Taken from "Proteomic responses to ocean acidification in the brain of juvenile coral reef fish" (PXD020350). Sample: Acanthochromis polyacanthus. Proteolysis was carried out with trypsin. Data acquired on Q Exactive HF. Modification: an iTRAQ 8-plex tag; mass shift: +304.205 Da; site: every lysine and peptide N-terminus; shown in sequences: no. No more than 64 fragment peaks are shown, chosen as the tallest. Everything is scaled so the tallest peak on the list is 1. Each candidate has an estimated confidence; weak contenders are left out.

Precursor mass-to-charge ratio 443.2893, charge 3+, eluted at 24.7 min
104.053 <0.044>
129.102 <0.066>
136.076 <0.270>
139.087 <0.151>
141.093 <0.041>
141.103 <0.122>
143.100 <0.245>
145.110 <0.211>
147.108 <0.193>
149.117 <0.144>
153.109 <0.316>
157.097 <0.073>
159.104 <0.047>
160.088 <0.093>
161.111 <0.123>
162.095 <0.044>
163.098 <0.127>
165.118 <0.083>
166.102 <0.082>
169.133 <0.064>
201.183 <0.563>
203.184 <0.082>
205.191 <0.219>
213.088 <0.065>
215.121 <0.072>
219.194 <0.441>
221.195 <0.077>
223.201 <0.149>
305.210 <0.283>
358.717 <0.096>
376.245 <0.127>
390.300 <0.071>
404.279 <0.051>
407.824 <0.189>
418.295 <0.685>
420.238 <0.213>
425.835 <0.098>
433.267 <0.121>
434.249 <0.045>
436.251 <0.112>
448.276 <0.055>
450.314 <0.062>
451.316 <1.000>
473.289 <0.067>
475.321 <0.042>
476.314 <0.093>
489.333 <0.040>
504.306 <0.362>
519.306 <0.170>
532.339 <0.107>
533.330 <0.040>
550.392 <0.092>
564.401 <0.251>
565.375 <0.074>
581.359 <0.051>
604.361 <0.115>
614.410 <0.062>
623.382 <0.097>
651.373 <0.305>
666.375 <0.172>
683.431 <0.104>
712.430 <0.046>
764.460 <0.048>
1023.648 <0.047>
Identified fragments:
451.316  y1
564.401  y2
376.245  b1
433.267  b2
504.306  b3
651.373  b4
764.460  b5
476.314  a3
623.382  a4
305.210  cleaved tag
Sequence: AGAFILK 0.99
Modifications: only the fixed ones; Formula: C49[13C]14H106N14[15N]2O14; Calculated monoisotopic mass: 1326.8485 Da; Share of listed intensity explained: 27%; Neutral mass: 1326.846 Da; Residues whose order the peaks leave open: none